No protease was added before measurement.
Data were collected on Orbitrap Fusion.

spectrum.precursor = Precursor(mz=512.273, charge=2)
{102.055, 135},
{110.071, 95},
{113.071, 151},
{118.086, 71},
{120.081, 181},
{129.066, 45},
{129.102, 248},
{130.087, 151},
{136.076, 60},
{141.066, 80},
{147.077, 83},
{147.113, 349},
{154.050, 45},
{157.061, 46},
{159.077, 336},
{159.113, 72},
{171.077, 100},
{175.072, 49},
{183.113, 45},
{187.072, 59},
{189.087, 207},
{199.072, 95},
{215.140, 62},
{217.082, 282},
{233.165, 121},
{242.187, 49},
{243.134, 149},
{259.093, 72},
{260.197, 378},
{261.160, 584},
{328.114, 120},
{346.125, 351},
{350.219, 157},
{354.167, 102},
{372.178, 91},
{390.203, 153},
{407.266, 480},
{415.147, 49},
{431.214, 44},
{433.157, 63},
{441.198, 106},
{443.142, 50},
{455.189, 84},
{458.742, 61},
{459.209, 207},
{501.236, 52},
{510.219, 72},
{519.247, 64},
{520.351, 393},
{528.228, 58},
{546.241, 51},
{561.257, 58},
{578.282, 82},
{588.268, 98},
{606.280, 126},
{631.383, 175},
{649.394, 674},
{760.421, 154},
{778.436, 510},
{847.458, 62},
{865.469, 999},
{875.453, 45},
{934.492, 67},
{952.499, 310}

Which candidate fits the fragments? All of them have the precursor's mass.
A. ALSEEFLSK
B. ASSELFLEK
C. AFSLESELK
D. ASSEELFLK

D
Compare the matched b and y ions: 2 for A, 6 for B, 3 for C and 9 for D.

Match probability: 0.99
Annotation: immonium E = 102.055 | immonium F = 120.081 | y1-H2O+ = 129.102 | y1-NH3+ = 130.087 | b2-H2O+ = 141.066 | int. SS-CO = 147.077 | y1+ = 147.113 | int. SS-H2O = 157.061 | b2+ = 159.077 | int. SS = 175.072 | int. SE-CO = 189.087 | int. SE-H2O = 199.072 | int. EL-CO = 215.140 | int. SE = 217.082 | int. LF-CO = 233.165 | y2-H2O+ = 242.187 | int. EL = 243.134 | int. EE = 259.093 | y2+ = 260.197 | int. LF = 261.160 | int. SEE-H2O = 328.114 | int. SEE = 346.125 | int. EEL-H2O = 354.167 | int. EEL = 372.178 | int. ELF = 390.203 | y3+ = 407.266 | int. SSEE = 433.157 | int. SEEL = 459.209 | int. EELF = 519.247 | y4+ = 520.351 | y5-H2O+ = 631.383 | y5+ = 649.394 | y6-H2O+ = 760.421 | y6+ = 778.436 | y7-H2O+ = 847.458 | y7+ = 865.469 | y8-H2O+ = 934.492 | y8+ = 952.499